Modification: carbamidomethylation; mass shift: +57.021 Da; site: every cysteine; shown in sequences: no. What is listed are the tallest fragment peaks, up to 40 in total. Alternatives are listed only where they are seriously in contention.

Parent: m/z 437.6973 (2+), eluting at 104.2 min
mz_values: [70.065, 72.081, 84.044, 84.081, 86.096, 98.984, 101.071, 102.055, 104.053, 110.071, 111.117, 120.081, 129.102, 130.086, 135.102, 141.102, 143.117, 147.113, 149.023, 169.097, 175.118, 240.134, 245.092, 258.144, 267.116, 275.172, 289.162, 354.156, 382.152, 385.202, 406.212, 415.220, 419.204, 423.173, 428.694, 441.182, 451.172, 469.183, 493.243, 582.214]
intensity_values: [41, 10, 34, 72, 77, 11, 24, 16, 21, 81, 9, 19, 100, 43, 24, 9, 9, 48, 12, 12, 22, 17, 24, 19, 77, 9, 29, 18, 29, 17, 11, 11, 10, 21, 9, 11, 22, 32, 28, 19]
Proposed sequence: FN[Ammonia-loss]HSMQK
Chance of being right: 70%
Ions assigned: 147.113 y1, 275.172 y2, 406.212 y3, 493.243 y4, 245.092 b2, 382.152 b3, 469.183 b4, 129.102 y1-H2O, 130.086 y1-NH3, 258.144 y2-NH3, 451.172 b4-H2O, 582.214 b5-H2O, 354.156 a3, 428.694 parent-H2O++, 84.044 immonium Q-NH3, 84.081 immonium K-NH3, 101.071 immonium Q, 104.053 immonium M, 110.071 immonium H, 120.081 immonium F

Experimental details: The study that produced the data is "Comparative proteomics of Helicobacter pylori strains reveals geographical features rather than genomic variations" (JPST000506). Sample details: organism: Helicobacter pylori. Digestion was done with trypsin.